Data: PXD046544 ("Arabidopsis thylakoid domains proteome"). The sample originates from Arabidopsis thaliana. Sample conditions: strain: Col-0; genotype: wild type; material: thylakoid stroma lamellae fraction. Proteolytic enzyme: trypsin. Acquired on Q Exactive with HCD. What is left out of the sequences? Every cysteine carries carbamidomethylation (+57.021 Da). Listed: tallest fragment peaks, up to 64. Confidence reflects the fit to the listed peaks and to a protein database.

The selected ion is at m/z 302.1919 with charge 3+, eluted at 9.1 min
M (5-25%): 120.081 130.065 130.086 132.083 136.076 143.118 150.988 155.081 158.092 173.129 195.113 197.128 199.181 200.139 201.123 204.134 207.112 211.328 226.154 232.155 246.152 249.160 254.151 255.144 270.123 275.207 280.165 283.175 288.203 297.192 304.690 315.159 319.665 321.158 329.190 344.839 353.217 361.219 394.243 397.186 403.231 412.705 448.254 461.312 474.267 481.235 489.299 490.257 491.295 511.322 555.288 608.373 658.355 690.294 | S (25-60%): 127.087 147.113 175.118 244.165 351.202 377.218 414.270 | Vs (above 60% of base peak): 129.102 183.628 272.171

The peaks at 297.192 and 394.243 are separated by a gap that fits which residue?
Taking the difference yields 97.051, in agreement with proline (P), residue mass 97.053.

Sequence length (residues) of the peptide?
It contains 9 residues.

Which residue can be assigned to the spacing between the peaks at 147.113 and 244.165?
The spacing of 97.052 matches proline (P), whose residue mass is 97.053.

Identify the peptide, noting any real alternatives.
AKPPPIGPK
P(correct): 99%
Also possible: none found

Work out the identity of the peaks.
129.102 -> y1-H2O+, 130.086 -> y1-NH3+, 147.113 -> y1+, 200.139 -> b2+, 226.154 -> y2-H2O+, 244.165 -> y2+, 246.152 -> b5++, 280.165 -> b3-NH3+, 283.175 -> y3-H2O+, 297.192 -> b3+, 304.690 -> y6++, 353.217 -> y7++, 377.218 -> b4-NH3+, 394.243 -> b4+, 414.270 -> y4+, 474.267 -> b5-NH3+, 491.295 -> b5+, 511.322 -> y5+, 608.373 -> y6+

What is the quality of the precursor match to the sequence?
-0.3 ppm, based on a calculated m/z of 302.1920.

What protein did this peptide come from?
Photosystem I reaction center subunit IV B, chloroplastic (PSAE2, Q9S714), residues 77 to 85 (other genes whose proteins hold it: 2).

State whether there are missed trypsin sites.
It has none.

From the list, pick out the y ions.
y1, y2, y4, y5, y6 and y7.